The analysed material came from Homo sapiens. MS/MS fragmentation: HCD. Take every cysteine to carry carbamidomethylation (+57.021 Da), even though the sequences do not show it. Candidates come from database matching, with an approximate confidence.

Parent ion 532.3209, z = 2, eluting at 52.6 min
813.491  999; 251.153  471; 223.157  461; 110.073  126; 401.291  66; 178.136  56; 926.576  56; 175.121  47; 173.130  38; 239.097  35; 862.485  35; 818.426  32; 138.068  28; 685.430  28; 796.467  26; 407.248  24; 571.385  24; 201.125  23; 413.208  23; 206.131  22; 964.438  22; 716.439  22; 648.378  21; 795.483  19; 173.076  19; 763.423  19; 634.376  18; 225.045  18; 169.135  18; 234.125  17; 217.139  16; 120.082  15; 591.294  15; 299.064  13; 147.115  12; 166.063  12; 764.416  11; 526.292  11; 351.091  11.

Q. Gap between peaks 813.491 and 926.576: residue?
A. Gap of 113.085 observed, consistent with residue mass 113.084 for leucine or isoleucine (L/I).

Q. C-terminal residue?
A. R, that is, arginine.

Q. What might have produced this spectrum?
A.
  HLPSLDLLR, probability 99%

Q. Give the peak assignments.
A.
- H immonium, 110.073
- internal-SL-CO, 173.130
- y1, 175.121
- internal-SL, 201.125
- a2, 223.157
- b2, 251.153
- y3, 401.291
- y7 2+, 407.248
- internal-PSLD, 413.208
- internal-PSLDL, 526.292
- y6, 716.439
- y7-H2O, 795.483
- y7-NH3, 796.467
- y7, 813.491
- y8, 926.576

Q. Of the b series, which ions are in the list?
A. b2.

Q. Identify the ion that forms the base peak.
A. Ion y7 is the peak at m/z 813.491: the last 7 residues (PSLDLLR), charge 1+.

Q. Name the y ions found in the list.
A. y1, y3, y6, y7 and y8.

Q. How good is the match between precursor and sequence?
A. That is an error of +8.1 ppm, since the calculated m/z is 532.3166.